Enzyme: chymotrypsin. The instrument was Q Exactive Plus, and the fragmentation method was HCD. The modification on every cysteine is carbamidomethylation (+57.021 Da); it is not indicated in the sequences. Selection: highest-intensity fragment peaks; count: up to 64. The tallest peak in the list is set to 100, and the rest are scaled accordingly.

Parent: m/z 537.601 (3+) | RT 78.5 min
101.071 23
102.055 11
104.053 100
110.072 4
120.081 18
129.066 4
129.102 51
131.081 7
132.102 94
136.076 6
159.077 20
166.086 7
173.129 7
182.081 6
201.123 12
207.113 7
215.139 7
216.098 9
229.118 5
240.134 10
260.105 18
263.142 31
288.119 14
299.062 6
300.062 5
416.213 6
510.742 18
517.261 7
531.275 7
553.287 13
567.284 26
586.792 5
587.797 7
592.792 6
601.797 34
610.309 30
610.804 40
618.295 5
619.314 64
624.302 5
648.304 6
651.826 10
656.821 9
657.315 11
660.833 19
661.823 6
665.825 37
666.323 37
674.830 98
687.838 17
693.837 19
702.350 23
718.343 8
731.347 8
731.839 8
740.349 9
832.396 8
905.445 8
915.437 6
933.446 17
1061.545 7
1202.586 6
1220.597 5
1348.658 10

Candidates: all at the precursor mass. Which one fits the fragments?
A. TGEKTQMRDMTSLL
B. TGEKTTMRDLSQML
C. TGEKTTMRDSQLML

B

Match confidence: 0.99
Fragment assignments:
m/z 101.07: immonium Q
m/z 102.06: immonium E
m/z 104.05: immonium M
m/z 131.08: a2+
m/z 132.10: y1+
m/z 159.08: b2+
m/z 173.13: int. LS-CO
m/z 201.12: int. LS
m/z 216.10: int. SQ
m/z 229.12: int. DL
m/z 260.11: int. QM
m/z 263.14: y2+
m/z 288.12: b3+
m/z 416.21: b4+
m/z 510.74: b9++
m/z 517.26: b5+
m/z 567.28: b10++
m/z 601.80: b11-H2O++
m/z 610.80: b11++
m/z 665.83: b12-H2O++
m/z 666.32: b12-NH3++
m/z 674.83: b12++
m/z 718.34: y12-NH3++
m/z 731.84: b13-NH3++
m/z 740.35: b13++
m/z 905.45: b8+
m/z 1202.59: b11-H2O+
m/z 1220.60: b11+
m/z 1348.66: b12+